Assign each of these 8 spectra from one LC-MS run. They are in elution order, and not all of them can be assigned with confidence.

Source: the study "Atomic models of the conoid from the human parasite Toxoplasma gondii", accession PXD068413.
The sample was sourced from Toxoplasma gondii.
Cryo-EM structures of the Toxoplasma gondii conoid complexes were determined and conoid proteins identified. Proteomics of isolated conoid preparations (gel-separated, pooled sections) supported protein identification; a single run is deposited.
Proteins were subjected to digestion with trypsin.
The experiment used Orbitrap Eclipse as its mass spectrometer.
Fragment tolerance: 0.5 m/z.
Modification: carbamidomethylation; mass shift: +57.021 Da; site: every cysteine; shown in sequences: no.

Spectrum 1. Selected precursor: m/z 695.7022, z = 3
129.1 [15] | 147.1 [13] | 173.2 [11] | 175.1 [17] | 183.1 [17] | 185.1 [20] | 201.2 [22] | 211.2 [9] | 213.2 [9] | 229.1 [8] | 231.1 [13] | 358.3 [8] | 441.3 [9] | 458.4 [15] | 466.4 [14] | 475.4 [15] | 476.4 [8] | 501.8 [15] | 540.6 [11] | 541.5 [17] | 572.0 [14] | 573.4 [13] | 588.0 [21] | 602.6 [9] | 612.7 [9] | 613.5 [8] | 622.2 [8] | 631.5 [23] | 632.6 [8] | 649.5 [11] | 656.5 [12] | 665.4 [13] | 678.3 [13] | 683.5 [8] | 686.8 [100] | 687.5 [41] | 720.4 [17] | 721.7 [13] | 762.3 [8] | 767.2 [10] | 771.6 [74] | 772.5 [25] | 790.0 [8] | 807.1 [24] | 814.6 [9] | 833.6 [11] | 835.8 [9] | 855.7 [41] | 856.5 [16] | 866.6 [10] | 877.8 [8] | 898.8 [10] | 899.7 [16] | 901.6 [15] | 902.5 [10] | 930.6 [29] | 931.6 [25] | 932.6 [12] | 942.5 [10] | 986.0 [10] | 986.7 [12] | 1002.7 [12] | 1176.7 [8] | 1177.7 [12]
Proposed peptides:
  LSSSPAPSSKDQSEAAPLALK picked at isotope +1 - 99%
Annotated peaks:
- 771.6: y15++
- 855.7: y17++
- 807.1: y16++
- 201.2: b2
- 541.5: y5
- 899.7: y9
- 129.1: y1-H2O
- 572.0: y11++
- 147.1: y1
- 173.2: a2
- 942.5: b10 or y19++
- 986.0: y20++
- 814.6: b9
- 877.8: b18++
- 762.3: y15-H2O++
- 683.5: y7
- 622.2: b7-H2O

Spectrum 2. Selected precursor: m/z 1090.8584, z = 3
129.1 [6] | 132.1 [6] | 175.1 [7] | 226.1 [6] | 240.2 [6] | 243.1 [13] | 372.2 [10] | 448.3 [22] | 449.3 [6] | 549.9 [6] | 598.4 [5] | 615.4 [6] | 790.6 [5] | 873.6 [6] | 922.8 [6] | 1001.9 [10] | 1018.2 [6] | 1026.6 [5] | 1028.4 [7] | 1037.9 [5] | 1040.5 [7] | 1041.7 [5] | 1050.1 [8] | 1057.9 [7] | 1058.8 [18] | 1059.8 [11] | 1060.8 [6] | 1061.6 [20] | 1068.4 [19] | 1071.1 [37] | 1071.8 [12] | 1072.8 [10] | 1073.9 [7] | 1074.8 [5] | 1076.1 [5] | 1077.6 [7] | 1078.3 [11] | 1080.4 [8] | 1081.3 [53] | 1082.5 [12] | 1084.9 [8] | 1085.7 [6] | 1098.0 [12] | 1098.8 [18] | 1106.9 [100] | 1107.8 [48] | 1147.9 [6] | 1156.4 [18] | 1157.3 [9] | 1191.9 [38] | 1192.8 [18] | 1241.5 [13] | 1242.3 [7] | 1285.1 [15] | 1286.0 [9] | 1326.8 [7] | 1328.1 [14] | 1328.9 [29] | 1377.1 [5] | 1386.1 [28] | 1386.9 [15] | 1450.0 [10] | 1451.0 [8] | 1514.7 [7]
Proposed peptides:
  NQEKDSSVAVPLSACSNAALEHANRGDATTR picked at isotope +1 - 55%
  NQEKDSSVAVPLSACSN(+0.98)AALEHANRGDATTR - 35%
  NQEKDSSVAVPLSACSNAALEHAN(+0.98)RGDATTR - 10%
Annotated peaks (best match):
- 1106.9: y21++
- 1191.9: y23++
- 1386.1: y27++
- 448.3: y4
- 1156.4: y22++
- 1098.8: y10
- 1285.1: y25++
- 1328.1: y26++
- 243.1: b2
- 1241.5: y24++
- 1098.0: y21-H2O++ or y21-NH3++
- 1450.0: y28++
- 372.2: b3
- 1001.9: y19++
- 1084.9: p-H2O+++
- 1040.5: b10-H2O
- 175.1: y1
- 1077.6: b21-H2O++
- 1514.7: y29++
- 615.4: b5
- 449.3: y4 13C
- 549.9: y10++
- 873.6: y8-NH3
- 922.8: y17++
- 598.4: b5-NH3

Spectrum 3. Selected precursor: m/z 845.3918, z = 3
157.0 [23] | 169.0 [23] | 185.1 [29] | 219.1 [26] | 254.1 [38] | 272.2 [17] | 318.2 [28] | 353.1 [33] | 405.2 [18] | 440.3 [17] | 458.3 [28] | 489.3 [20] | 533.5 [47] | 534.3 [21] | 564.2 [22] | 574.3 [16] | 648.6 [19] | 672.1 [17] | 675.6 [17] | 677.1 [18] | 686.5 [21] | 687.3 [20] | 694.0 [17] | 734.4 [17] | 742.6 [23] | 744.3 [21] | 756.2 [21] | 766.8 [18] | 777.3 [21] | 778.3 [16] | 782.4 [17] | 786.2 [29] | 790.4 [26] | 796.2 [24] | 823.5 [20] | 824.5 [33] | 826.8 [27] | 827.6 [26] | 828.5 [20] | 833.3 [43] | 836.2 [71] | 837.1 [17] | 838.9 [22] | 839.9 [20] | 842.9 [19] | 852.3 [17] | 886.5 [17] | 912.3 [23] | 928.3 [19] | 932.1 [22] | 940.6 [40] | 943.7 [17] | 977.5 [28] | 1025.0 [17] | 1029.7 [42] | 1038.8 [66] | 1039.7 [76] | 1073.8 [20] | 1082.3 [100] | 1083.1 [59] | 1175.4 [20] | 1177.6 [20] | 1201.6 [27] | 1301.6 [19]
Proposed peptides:
  SPSVSPVGTANETEAEAEEDTREK picked at isotope +1 - 85%
  another sequence or form - 15%
Annotated peaks:
- 1082.3: y20++
- 1038.8: y19++
- 533.5: y4
- 1029.7: y19-H2O++
- 940.6: y17++
- 254.1: b3-H2O
- 353.1: b4-H2O
- 185.1: b2
- 977.5: y8
- 458.3: b5
- 157.0: a2
- 912.3: y16++
- 564.2: b12++
- 777.3: y6
- 534.3: y4 13C
- 1177.6: y10
- 489.3: y8++
- 1175.4: y22++
- 648.6: y5
- 943.7: b19++
- 440.3: b5-H2O
- 272.2: b3

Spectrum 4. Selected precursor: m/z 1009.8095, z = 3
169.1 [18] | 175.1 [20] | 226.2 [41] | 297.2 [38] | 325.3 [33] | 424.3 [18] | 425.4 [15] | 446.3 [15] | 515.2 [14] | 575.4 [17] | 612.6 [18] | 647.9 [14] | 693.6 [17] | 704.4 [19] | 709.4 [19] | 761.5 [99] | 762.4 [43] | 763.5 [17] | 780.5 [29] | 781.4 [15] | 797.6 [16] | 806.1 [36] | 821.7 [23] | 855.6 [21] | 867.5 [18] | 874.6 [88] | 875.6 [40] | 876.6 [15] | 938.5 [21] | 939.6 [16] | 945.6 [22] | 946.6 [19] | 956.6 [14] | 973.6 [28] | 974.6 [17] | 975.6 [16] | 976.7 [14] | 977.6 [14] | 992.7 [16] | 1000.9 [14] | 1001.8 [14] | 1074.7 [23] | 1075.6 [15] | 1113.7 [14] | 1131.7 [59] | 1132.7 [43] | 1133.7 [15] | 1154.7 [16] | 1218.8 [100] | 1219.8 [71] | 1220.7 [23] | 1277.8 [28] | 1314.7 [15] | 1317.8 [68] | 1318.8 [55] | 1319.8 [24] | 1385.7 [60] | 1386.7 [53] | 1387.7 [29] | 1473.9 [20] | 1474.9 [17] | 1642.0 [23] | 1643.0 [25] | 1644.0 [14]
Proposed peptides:
  VHADTGQASATDCAPAGVVSGTVLGEEEAAR picked at isotope +1 - 99%
Annotated peaks:
- 1218.8: y12
- 761.5: y7
- 874.6: y8
- 1219.8: y12 13C
- 1317.8: y13
- 1385.7: b14
- 1131.7: y11
- 1318.8: y13 13C
- 1386.7: b14 13C
- 762.4: y7 13C
- 1132.7: y11 13C
- 875.6: y8 13C
- 806.1: b17++
- 780.5: b8
- 973.6: y9
- 1643.0: y17 13C
- 1074.7: y10
- 1642.0: y17
- 821.7: y17++
- 938.5: b10
- 855.6: b18++
- 175.1: y1
- 1473.9: y15
- 709.4: b7
- 704.4: y6
- 867.5: b9
- 974.6: y9 13C
- 693.6: b14++
- 575.4: y5
- 1474.9: y15 13C
- 1154.7: b12
- 939.6: b10 13C
- 1075.6: y10 13C
- 781.4: b8 13C
- 446.3: y4
- 1314.7: b13
- 956.6: y9-NH3
- 1113.7: y11-H2O

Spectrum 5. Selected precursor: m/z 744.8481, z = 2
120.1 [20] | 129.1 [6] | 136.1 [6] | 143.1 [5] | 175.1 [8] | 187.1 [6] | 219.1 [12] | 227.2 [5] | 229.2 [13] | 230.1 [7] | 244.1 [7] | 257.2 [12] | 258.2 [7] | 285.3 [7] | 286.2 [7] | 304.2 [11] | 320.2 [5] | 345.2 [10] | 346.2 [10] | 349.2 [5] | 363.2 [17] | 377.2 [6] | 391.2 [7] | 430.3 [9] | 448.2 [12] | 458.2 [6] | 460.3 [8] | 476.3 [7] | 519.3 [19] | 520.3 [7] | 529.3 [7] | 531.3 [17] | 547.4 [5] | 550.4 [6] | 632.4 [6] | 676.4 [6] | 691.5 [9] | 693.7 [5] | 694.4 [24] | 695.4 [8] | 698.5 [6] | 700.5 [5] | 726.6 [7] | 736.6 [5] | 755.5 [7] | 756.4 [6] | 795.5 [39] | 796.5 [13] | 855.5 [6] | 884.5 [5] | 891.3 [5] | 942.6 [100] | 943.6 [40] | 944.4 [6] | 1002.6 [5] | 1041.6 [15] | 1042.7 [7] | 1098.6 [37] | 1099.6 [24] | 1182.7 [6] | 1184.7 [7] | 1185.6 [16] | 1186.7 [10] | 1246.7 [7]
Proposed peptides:
  AN(+0.98)GFGVFTYANGNR - 98%
Annotated peaks:
- 942.6: y8
- 943.6: y8 13C
- 795.5: y7
- 1098.6: y10
- 694.4: y6 or b7
- 1099.6: y10 13C
- 120.1: imm(F)
- 519.3: a6
- 363.2: a4
- 531.3: y5
- 1041.6: y9
- 796.5: y7 13C
- 448.2: b5
- 346.2: y3
- 430.3: b5-H2O
- 460.3: y4
- 529.3: b6-H2O
- 391.2: b4
- 1042.7: y9 13C
- 244.1: b3
- 136.1: imm(Y)
- 187.1: b2
- 1182.7: b12-H2O
- 227.2: b3-NH3
- 547.4: b6

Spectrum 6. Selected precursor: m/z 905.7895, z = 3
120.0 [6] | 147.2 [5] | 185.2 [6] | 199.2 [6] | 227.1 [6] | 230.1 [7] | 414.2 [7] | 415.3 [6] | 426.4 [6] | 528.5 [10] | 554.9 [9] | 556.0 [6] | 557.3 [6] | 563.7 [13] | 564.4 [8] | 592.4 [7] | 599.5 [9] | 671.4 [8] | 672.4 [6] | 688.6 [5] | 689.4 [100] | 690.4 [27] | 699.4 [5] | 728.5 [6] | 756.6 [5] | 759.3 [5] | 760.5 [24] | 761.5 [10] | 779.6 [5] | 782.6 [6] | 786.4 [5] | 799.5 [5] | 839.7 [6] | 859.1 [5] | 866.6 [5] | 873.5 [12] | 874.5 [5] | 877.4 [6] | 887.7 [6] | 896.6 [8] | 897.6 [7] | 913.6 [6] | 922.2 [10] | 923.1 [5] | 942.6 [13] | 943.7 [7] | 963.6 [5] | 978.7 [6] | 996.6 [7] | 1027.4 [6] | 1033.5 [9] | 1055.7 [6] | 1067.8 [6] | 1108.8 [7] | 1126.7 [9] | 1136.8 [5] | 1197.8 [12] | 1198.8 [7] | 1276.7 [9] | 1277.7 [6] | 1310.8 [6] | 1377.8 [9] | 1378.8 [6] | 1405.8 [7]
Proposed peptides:
  ILTAKNN(+0.98)SVLAALEDQCLAPGGSDEK - 55%
  ILTAKN(+0.98)NSVLAALEDQCLAPGGSDEK - 40%
Annotated peaks (best match):
- 689.4: y7
- 690.4: y7 13C
- 760.5: y8
- 563.7: b11++
- 942.6: b9
- 873.5: y9
- 1197.8: b12
- 761.5: y8 13C
- 528.5: b10++
- 922.2: b17++
- 599.5: b12++
- 1276.7: y12
- 1126.7: b11
- 554.9: b11-H2O++
- 1033.5: y10
- 671.4: y7-H2O
- 1198.8: b12 13C
- 1405.8: y13
- 592.4: y6
- 943.7: b9 13C
- 227.1: b2
- 1310.8: b13
- 199.2: a2
- 1055.7: b10
- 1277.7: y12 13C
- 978.7: b18++
- 728.5: a7
- 887.7: y17++
- 147.2: y1
- 874.5: y9 13C
- 756.6: b7

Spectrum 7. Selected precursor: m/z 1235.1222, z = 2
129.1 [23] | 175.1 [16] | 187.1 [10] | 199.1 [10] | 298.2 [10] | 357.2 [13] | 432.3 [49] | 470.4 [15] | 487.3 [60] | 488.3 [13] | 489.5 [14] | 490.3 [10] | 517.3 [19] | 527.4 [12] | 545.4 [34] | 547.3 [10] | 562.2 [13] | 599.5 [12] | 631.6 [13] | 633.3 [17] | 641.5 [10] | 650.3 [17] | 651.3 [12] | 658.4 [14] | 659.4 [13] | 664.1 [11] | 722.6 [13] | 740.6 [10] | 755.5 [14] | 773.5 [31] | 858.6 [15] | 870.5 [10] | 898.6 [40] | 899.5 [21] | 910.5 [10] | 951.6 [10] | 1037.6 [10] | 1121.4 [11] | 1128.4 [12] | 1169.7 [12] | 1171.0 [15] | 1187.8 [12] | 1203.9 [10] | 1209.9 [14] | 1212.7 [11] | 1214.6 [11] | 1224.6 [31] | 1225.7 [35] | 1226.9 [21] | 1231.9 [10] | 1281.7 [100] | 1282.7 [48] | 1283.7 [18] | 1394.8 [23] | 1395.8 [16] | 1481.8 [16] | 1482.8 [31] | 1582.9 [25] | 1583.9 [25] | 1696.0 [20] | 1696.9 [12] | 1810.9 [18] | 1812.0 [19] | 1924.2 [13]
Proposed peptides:
  TSKDIIDLTSLGPNDTFYPASGR picked at isotope +1 - 99%
Annotated peaks:
- 1281.7: y12
- 487.3: y5
- 432.3: b4
- 1282.7: y12 13C
- 898.6: y8
- 1225.7: p-H2O++
- 545.4: b5
- 1224.6: y11
- 773.5: b7
- 1583.9: y15 13C
- 1582.9: y15
- 1394.8: y13
- 899.5: y8 13C
- 1696.0: y16
- 1812.0: y17 13C
- 517.3: a5
- 1810.9: y17
- 633.3: y6-NH3
- 650.3: y6
- 1395.8: y13 13C
- 175.1: y1
- 1481.8: y14
- 858.6: a8
- 470.4: y5-NH3
- 658.4: b6
- 755.5: b7-H2O
- 488.3: y5 13C
- 1924.2: y18
- 1187.8: b11
- 1169.7: b11-H2O
- 527.4: b5-H2O
- 1696.9: y16 13C
- 641.5: b6-NH3 or y12++

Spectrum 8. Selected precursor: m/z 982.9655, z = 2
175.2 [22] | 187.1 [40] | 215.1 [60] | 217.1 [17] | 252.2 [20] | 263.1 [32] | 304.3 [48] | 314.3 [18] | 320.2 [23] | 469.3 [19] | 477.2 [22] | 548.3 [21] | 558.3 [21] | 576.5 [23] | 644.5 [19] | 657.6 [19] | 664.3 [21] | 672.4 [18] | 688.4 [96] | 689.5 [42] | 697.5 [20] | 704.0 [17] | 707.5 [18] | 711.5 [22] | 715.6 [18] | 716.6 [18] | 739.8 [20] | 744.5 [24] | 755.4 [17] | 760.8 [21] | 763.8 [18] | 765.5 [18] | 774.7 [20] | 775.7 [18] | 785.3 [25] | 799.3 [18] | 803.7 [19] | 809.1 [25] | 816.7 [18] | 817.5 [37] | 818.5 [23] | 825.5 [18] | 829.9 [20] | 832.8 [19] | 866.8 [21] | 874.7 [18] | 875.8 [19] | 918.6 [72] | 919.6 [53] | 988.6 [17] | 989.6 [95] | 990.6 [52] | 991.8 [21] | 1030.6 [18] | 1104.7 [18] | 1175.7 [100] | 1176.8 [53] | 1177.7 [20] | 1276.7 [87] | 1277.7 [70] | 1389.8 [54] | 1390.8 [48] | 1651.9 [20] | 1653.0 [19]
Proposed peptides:
  DVVN(+0.98)FLTWATEPTADER - 98%
Annotated peaks:
- 1175.7: y10
- 688.4: y6
- 989.6: y9
- 1276.7: y11
- 918.6: y8
- 215.1: b2
- 1389.8: y12
- 919.6: y8 13C
- 1176.8: y10 13C
- 990.6: y9 13C
- 304.3: y2
- 1390.8: y12 13C
- 187.1: a2
- 817.5: y7
- 818.5: y7 13C
- 576.5: b5
- 175.2: y1
- 548.3: a5
- 558.3: b5-H2O
- 1651.9: y14
- 1653.0: y14 13C
- 1030.6: b9-NH3
- 314.3: b3
- 672.4: b6-NH3